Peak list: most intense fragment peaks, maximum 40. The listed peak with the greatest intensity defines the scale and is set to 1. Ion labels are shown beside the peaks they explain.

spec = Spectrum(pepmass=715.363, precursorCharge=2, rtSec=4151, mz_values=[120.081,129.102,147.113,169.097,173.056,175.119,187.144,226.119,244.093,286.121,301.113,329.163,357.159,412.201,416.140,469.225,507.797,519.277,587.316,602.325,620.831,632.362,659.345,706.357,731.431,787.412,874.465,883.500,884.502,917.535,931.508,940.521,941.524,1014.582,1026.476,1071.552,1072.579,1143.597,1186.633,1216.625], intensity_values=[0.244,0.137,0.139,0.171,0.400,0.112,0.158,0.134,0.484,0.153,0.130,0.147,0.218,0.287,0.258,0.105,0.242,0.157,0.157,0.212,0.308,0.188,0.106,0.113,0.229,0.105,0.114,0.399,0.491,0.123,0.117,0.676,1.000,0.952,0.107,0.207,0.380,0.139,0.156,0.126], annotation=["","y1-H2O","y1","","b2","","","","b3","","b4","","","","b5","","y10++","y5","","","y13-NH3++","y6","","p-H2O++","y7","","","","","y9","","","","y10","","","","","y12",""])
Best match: DGAGDPSVVLTVDGK (very strong, 99%)
Mods: none; Elemental formula: C60H100N16O24; Matched intensity: 40%; Bonds covered: 9 of 14; Source protein: Coagulation factor XII (F12, D3ZTE0); Residues: 30-44; Species: Rattus norvegicus; Neutral mass: 1428.711 Da
Probable co-eluting peptide: MGPAMGPALGAGIER (2+, m/z 714.36): 175.119 -> y1, 286.121 -> b3, 357.159 -> b4, 602.325 -> y6, 883.500 -> y9, 940.521 -> y10

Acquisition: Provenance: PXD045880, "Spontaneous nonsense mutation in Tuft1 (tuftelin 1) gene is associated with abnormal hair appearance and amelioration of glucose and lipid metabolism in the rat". The origin of the sample is Rattus norvegicus. The study asks how a spontaneous nonsense mutation in the Tuft1 gene, found in the BXH6 recombinant inbred rat strain, affects glucose and lipid metabolism. Liver proteomes of four wild-type and four Tuft1 mutant BXH6 rats were compared by label-free DDA proteomics. The sample: strain: BXH6 recombinant inbred; material: liver; genotype: Tuft1 nonsense mutant. Proteolysis was carried out with trypsin. Tandem mass spectra were obtained on Orbitrap Exploris 480 by means of HCD fragmentation.